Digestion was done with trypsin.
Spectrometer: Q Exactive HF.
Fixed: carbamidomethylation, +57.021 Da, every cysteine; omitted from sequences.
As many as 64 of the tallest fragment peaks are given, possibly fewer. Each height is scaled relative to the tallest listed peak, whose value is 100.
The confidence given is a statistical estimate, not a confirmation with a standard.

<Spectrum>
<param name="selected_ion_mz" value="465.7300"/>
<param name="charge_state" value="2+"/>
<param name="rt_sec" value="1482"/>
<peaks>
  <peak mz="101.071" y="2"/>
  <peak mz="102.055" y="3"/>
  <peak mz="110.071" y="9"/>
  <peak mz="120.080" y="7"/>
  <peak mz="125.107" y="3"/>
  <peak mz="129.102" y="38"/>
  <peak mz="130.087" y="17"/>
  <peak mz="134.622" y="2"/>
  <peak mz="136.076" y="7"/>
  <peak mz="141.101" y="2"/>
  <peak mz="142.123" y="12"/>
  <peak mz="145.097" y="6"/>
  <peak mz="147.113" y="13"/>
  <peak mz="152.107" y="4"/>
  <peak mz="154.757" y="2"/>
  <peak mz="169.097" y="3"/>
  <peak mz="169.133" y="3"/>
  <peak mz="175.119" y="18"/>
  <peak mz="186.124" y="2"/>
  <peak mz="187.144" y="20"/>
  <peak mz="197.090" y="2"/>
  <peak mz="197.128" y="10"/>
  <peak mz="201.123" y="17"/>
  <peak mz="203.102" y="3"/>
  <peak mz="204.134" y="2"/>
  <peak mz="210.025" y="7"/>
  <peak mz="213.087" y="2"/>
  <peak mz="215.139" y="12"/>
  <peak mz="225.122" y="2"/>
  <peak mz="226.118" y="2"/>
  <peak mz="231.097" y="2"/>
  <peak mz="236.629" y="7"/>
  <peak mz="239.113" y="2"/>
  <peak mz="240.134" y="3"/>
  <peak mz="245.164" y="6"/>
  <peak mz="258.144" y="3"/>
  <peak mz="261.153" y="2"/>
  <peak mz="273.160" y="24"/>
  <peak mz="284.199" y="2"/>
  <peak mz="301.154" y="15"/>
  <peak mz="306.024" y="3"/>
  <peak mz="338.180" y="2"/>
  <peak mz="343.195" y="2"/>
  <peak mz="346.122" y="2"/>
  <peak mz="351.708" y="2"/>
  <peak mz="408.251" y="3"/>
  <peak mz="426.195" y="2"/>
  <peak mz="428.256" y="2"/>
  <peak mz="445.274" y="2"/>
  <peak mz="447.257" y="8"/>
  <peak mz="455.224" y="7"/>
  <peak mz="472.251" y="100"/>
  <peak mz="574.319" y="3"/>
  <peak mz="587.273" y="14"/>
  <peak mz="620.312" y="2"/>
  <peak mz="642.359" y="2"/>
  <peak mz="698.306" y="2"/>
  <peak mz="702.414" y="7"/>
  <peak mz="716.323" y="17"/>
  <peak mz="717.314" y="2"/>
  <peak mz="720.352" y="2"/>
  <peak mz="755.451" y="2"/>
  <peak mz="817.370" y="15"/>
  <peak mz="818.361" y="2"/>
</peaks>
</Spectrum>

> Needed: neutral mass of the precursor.
929.445 Da, where the mass equals 2 times (m/z − 1.00728).

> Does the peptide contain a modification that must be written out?
No, none to report.

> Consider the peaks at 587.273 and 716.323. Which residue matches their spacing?
For a gap of 129.050, the match is glutamate (E), with residue mass 129.043.

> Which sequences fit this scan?
LTEDPAER (99%)

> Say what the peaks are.
175.119	y1
472.251	y4
236.629	y4²⁺
587.273	y5
716.323	y6
817.370	y7
215.139	b2
455.224	y4-NH3
698.306	y6-H2O
197.128	b2-H2O
187.144	a2
141.101	int. PA-CO
169.097	int. PA
203.102	int. TE-CO
213.087	int. DP
231.097	int. TE
346.122	int. TED
102.055	immonium E

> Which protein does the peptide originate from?
Choline dehydrogenase, mitochondrial (CHDH, Q8NE62), residues 59 to 66.

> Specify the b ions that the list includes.
b2.

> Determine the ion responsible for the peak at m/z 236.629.
The peak at m/z 236.629 comes from y4²⁺, that is, the last 4 residues (PAER), charge 2+.